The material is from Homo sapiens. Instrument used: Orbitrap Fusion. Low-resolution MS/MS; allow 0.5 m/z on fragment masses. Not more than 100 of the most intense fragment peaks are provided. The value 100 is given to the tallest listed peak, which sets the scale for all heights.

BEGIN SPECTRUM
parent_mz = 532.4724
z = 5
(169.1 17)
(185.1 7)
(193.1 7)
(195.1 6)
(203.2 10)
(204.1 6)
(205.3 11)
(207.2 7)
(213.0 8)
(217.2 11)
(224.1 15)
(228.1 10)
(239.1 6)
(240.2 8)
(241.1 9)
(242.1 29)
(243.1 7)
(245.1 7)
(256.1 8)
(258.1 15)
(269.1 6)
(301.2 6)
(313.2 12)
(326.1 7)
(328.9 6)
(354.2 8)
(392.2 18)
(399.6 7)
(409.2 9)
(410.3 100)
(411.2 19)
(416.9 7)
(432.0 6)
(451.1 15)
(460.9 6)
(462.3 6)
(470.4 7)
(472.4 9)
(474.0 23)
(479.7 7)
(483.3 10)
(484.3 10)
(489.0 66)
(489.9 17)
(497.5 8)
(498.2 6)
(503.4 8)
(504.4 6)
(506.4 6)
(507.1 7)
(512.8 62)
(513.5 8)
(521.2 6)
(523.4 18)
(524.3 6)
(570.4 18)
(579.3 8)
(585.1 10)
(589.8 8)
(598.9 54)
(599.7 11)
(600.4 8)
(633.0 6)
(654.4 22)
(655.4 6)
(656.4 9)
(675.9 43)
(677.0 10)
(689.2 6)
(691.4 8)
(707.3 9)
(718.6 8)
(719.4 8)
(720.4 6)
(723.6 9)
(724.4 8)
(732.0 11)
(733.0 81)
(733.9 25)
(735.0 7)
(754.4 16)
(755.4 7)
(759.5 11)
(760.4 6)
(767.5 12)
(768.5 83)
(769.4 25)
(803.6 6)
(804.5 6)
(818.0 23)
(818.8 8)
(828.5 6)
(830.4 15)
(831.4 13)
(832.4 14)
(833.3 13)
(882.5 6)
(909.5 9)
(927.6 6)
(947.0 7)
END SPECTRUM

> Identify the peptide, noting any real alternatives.
GR[+10.0083]PAPGFHHGDGPGNAVQEIMIPASK[+8.0142] (99%)

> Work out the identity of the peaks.
mz,ion
224.1,b(2)
242.1,y(2)
313.2,y(3)
392.2,b(4)
410.3,y(4)
411.2,y(4) M+1
484.3,b(9)^2+
489.0,b(15)^3+
523.4,y(5)
524.3,y(5) M+1
570.4,b(11)^2+
598.9,b(12)^2+
654.4,y(6)
655.4,y(6) M+1
675.9,b(14)^2+
732.0,y(14)^2+
733.0,b(15)^2+
759.5,b(16)-H2O^2+
767.5,y(7)
768.5,b(16)^2+
818.0,y(16)^2+ or b(17)^2+
830.4,b(8)

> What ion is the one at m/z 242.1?
The peak at m/z 242.1 is the ion y(2), which here means the last 2 residues (SK), charge 1+.

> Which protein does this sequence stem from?
Far upstream element-binding protein 1 (FUBP1, Q96AE4), residues 171 to 196.

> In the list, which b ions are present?
b2, b4, b8, b9, b11, b12, b14, b15 and b16.

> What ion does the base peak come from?
Peak at m/z 410.3, assigned y(4): the last 4 residues (PASK), charge 1+.